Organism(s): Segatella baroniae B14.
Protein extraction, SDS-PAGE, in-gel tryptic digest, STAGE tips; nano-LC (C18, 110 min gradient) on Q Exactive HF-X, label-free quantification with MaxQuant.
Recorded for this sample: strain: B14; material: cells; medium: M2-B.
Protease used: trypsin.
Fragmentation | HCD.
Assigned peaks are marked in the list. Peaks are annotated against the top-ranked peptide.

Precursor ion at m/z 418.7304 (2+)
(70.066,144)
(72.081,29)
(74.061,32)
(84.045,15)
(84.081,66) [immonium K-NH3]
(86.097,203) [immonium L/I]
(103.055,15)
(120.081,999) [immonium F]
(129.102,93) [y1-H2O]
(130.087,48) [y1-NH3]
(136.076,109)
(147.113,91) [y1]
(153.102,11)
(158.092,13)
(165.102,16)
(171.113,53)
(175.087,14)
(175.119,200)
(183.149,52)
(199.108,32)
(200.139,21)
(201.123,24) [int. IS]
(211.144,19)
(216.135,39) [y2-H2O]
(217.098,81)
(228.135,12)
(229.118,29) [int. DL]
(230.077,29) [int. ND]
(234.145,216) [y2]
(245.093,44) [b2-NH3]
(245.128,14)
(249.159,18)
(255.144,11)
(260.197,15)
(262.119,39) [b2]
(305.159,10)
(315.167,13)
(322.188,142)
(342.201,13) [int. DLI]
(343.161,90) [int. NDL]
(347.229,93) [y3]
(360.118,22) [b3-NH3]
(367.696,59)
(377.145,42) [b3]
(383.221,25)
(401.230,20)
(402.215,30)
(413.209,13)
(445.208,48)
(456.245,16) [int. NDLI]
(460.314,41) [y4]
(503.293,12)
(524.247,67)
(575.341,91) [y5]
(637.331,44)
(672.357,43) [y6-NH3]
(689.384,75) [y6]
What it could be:
  FNDLISK: 0.50
  FNDIISK: 0.50
Leucine and isoleucine cannot be told apart here.